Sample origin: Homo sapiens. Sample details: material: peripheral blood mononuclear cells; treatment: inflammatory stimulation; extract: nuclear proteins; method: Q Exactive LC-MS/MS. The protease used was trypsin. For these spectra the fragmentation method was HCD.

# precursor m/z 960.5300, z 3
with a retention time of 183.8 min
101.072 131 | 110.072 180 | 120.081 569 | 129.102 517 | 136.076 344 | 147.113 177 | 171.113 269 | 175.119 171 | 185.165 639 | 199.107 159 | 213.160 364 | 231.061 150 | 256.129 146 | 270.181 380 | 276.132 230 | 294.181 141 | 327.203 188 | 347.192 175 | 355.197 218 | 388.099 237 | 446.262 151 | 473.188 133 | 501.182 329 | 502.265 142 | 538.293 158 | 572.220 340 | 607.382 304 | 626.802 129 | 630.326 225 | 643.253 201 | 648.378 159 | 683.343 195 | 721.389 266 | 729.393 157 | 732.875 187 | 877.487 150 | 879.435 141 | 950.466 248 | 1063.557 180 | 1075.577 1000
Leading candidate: VLGASSPEARPAQEALLLPTGVFQVAEK at M+1 (0.90)
Modified residues: none; Theoretical neutral mass: 2877.5600 Da; Intensity explained: 60%; Bonds covered: 8 of 27; Protein match: PHD finger protein 11 (PHF11, Q9UIL8); Residues: 12-39; Protein's organism: Homo sapiens; Residues the ladder does not order: V1-L2, A4-A15, P19-V22, F23-Q24, A26-E27
Assigned peaks:
| m/z | ion |
|---|---|
| 101.072 | immonium Q |
| 120.081 | immonium F |
| 129.102 | y1-H2O |
| 147.113 | y1 |
| 171.113 | int. LG |
| 185.165 | a2 |
| 199.107 | int. PT |
| 213.160 | b2 |
| 256.129 | int. PTG |
| 270.181 | b3 |
| 276.132 | int. FQ |
| 347.192 | y3 |
| 355.197 | int. PTGV |
| 446.262 | y4 |
| 502.265 | int. PTGVF |
| 538.293 | y10²⁺ |
| 630.326 | int. PTGVFQ |
| 721.389 | y6 |
| 732.875 | b15²⁺ |
| 1075.577 | y10 |